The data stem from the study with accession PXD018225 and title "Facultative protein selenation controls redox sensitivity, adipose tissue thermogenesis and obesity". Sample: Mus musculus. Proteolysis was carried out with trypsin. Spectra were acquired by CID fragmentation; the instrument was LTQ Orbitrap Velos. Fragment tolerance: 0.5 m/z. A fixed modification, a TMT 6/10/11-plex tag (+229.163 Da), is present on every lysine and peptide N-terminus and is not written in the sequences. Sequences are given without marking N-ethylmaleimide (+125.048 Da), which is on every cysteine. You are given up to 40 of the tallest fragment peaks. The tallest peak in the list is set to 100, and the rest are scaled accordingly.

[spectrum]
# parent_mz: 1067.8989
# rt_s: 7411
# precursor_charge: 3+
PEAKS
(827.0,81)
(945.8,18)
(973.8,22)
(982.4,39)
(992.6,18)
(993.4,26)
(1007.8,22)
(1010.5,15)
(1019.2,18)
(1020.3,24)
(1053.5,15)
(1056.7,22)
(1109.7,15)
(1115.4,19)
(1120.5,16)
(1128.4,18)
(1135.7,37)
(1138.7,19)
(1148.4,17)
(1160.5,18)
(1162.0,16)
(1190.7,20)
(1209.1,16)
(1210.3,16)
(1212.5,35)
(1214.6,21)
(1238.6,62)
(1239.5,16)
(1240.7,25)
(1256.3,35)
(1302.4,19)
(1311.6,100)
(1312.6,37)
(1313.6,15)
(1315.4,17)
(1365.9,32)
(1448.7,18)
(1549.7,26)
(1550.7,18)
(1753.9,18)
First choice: GGQPWQLIEPVDGFHPNEVASLLQANR
Probability correct: 90%
Close rivals: none
Modified residues: only the fixed ones; Molecular formula: C141[13C]4H222N39[15N]O42; Theoretical neutral mass: 3200.6570 Da; Cleavages seen: 8 of 26; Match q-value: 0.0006; Organism: Mus musculus; Measured neutral mass: 3200.675 Da; Stretches of unproven order: G1-Q3, P4-Q6, P10-D12, G13-F14, N17-R27
Explained peaks:
1311.6: y12
827.0: y15(2+)
1238.6: b9
982.4: y18(2+)
1312.6: y12 isotope
1365.9: y24(2+)
1549.7: b12
1214.6: y11
1160.5: y21(2+)
1753.9: b14
1448.7: y13
1550.7: b12 isotope
945.8: b15(2+)
1239.5: b9 isotope
1109.7: b8